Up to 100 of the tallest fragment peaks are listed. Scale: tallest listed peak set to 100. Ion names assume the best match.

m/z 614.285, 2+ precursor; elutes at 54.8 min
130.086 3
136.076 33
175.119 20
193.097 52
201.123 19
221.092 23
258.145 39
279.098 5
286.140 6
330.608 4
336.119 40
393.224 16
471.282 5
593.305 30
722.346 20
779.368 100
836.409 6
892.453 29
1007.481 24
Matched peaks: 175.119: y1, 393.224: y3, 593.305: y5, 722.346: y6, 779.368: y7, 892.453: y8, 1007.481: y9, 221.092: b2, 336.119: b3, 193.097: a2, 279.098: int. YD, 286.140: int. DLG, 136.076: Imm-Y
Ranked matches:
1. GYDLGEAEFAR: 99%
Theoretical neutral mass: 1226.5568 Da | Explained intensity: 84% | Bond coverage: 7 of 10 | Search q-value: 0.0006 | Protein match: Alpha-actinin-2 (Actn2, Q9JI91) | Species: Mus musculus | Termini: one end was not made by the enzyme

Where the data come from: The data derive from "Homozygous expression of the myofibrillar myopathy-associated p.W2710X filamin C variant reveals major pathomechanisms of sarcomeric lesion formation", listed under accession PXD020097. The sample comes from Mus musculus. Sample details: material: soleus muscle fiber sarcoplasm, laser-microdissected; extract: tryptic digest. Proteins were cut into peptides with trypsin. The experiment used Q Exactive as its mass spectrometer.